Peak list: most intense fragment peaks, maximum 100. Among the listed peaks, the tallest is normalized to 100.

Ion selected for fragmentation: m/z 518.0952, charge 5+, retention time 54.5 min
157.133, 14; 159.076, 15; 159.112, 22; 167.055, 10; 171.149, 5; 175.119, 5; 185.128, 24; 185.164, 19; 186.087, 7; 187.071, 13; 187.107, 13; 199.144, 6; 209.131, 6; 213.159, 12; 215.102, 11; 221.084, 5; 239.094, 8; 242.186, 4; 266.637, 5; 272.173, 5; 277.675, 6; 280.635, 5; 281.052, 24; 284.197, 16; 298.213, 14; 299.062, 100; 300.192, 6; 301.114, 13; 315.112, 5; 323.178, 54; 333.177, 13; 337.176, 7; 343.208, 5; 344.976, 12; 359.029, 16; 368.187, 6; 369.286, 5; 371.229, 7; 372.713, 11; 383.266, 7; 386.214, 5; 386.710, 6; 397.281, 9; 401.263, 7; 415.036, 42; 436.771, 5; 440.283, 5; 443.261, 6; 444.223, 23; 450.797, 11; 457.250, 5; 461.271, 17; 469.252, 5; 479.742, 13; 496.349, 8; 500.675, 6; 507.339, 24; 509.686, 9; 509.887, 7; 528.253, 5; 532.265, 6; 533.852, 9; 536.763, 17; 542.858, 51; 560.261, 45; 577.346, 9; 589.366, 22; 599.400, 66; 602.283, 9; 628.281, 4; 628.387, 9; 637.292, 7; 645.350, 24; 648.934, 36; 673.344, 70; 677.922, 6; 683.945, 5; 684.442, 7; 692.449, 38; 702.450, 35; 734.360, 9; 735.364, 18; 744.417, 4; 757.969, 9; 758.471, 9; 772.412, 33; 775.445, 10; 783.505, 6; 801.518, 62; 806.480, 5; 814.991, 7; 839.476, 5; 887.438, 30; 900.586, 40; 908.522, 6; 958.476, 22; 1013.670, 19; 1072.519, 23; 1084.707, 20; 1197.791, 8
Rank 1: SVRGC[+57.0215]IVDANMSVLALVVLKKGEK - secure
Elemental formula: C112H200N32O33S2
Theoretical neutral mass: 2585.4397 Da
Cleavages seen: 19 of 23
Measured neutral mass: 2585.440 Da
Order not shown by the fragments: S1-V2, G4-C5, G22-K24
Interpreted peaks: internal-LA-CO at 157.133, internal-DA-CO at 159.076, a2 at 159.112, internal-VV-CO at 171.149, internal-LA at 185.128, internal-IV-CO at 185.164, internal-AN at 186.087, internal-DA at 187.071, b2 at 187.107, internal-VV at 199.144, internal-IV at 213.159, internal-VD at 215.102, internal-LK at 242.186, b5(2+) at 280.635, internal-VLA at 284.197, internal-LAL at 298.213, internal-SVL at 300.192, internal-DAN at 301.114, y3 at 333.177, b6(2+) at 337.176, b3 at 343.208, internal-SVLA at 371.229, internal-ALVV at 383.266, b7(2+) at 386.710, internal-VLAL at 397.281, y7(2+) at 401.263, y4-H2O at 443.261, b8(2+) at 444.223, y8(2+) at 450.797, y4 at 461.271, b9(2+) at 479.742, y9(2+) at 507.339, b10-NH3(2+) at 528.253, a5 at 532.265, y10-H2O(2+) at 533.852, b10(2+) at 536.763, y10(2+) at 542.858, b5 at 560.261, y5 at 589.366, y11(2+) at 599.400, b11(2+) at 602.283, b12-NH3(2+) at 637.292, a6 at 645.350, y12(2+) at 648.934, b6 at 673.344, y6-H2O at 684.442, y13(2+) at 692.449, y6 at 702.450, a7 at 744.417, y14(2+) at 757.969, y14(2+) iso1 at 758.471, b7 at 772.412, y7-H2O at 783.505, y7 at 801.518, y15-NH3(2+) at 806.480, y15(2+) at 814.991, b8 at 887.438, y8 at 900.586, b9 at 958.476, y9 at 1013.670, b10 at 1072.519, y10 at 1084.707, y11 at 1197.791

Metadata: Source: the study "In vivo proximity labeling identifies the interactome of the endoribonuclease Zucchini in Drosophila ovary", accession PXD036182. Sample from Drosophila melanogaster. The sample: material: ovary; genotype: transgenic Zucchini-TurboID; treatment: bait: Zucchini-TurboID; extract: streptavidin-enriched biotinylated peptides. Protease: trypsin. Instrument = Orbitrap Eclipse; fragmentation = HCD.